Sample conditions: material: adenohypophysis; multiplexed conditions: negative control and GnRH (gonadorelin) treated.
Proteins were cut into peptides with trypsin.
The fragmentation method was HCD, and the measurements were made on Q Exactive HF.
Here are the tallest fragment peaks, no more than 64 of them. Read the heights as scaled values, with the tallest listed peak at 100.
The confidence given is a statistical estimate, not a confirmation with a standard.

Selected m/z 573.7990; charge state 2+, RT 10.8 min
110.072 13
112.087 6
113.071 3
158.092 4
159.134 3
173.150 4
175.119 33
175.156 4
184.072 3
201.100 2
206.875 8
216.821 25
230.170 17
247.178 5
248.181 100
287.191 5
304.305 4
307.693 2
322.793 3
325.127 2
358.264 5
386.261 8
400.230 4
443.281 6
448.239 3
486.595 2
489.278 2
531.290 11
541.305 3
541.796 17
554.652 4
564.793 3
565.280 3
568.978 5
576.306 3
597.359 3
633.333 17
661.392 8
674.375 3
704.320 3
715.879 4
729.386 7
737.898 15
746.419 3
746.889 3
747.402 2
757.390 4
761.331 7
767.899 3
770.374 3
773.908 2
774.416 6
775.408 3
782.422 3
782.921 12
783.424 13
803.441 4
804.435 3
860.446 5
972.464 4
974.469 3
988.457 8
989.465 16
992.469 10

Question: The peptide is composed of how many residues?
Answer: 9 residues long.

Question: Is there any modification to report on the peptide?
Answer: Yes. The peptide carries the following: a TMT 6/10/11-plex tag on the N-terminus and carbamidomethylation on C6.

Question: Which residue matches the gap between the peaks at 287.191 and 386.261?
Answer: Observed difference: 99.070. Matching residue: valine (V). Residue mass: 99.068.

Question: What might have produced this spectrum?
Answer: (tmt)-GVGPGC(cam)NTR [0.99]

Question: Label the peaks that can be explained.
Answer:
m/z 175.119: y1
m/z 704.320: y6
m/z 761.331: y7
m/z 287.191: b1
m/z 386.261: b2
m/z 443.281: b3
m/z 597.359: b5
m/z 757.390: b6
m/z 972.464: b8
m/z 158.092: y1-NH3
m/z 358.264: a2
m/z 729.386: a6
m/z 564.793: p-H2O²⁺
m/z 565.280: p-NH3²⁺
m/z 112.087: R-NH3 immonium
m/z 230.170: cleaved tag

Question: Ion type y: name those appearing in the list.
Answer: y1, y6 and y7.

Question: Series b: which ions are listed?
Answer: b1, b2, b3, b5, b6 and b8.

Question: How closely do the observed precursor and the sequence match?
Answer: Since the calculated m/z is 573.7980, the error works out to +1.8 ppm.

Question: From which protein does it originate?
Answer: RCG51568 (E2f4, A6IYN6), residues 83 to 91.